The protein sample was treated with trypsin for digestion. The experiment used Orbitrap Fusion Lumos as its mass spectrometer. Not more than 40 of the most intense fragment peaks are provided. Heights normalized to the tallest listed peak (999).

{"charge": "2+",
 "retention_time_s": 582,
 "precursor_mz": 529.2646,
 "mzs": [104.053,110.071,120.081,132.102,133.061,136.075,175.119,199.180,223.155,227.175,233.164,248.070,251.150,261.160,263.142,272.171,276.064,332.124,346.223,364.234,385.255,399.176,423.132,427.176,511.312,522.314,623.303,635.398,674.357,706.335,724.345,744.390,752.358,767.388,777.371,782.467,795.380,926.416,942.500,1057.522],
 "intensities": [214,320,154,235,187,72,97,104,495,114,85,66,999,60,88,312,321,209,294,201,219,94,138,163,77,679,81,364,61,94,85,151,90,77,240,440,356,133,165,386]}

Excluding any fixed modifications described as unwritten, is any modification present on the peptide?
Yes. What should be reported: carbamidomethylation on C2.

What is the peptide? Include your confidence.
DC[+57.0215]FLHLPR, high, 99%

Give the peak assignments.
110.071 = H immonium, 120.081 = F immonium, 175.119 = y1, 248.070 = a2, 272.171 = y2, 276.064 = b2, 364.234 = int(LHL), 385.255 = y3, 423.132 = b3, 522.314 = y4, 635.398 = y5, 782.467 = y6, 942.500 = y7, 1057.522 = parent

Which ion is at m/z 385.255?
The ion y3 gives the peak at m/z 385.255; it corresponds to the last 3 residues (LPR), charge 1+.

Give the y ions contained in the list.
y1, y2, y3, y4, y5, y6 and y7.

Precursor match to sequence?
Using the theoretical m/z of 529.2660, one obtains an error of -2.7 ppm.

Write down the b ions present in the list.
b2 and b3.